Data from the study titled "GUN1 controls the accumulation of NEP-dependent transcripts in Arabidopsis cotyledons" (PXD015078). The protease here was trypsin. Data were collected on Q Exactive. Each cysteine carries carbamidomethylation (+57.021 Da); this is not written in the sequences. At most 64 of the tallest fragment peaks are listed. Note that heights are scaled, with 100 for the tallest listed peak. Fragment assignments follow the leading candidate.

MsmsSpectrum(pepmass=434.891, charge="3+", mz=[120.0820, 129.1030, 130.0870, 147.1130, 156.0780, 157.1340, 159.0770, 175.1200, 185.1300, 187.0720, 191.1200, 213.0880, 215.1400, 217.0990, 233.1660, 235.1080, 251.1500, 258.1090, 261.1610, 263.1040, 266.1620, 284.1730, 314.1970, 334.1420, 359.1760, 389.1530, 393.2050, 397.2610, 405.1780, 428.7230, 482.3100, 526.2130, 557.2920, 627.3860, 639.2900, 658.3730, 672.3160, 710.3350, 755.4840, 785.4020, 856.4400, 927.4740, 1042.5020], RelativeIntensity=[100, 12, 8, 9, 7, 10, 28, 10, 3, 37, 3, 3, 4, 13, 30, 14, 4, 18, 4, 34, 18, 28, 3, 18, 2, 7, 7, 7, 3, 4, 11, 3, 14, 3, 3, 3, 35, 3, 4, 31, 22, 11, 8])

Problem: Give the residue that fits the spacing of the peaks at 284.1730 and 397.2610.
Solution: Gap 113.0880: leucine or isoleucine (L/I), residue mass 113.0841.

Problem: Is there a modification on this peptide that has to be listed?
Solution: No.

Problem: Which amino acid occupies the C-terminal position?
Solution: It is lysine (K).

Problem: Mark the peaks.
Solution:
147.1130,y1
284.1730,y2
397.2610,y3
557.2920,y4
672.3160,y5
785.4020,y6
393.2050,y6^2
856.4400,y7
428.7230,y7^2
927.4740,y8
1042.5020,y9
261.1610,b2
129.1030,y1-18
130.0870,y1-17
266.1620,y2-18
233.1660,a2
157.1340,int. AL-28
159.0770,int. DA-28
185.1300,int. AL
187.0720,int. DA
235.1080,int. FD-28
251.1500,int. LH
258.1090,int. DAA
263.1040,int. FD
334.1420,int. FDA
389.1530,int. LDC
405.1780,int. FDAA
526.2130,int. DCLH
120.0820,imm(F)

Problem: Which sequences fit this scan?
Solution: IFDAALDCLHK
Match probability: 99%

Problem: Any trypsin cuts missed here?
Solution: Missed sites: 0.

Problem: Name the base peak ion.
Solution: At m/z 120.0820 the ion is imm(F), which denotes the immonium ion of phenylalanine.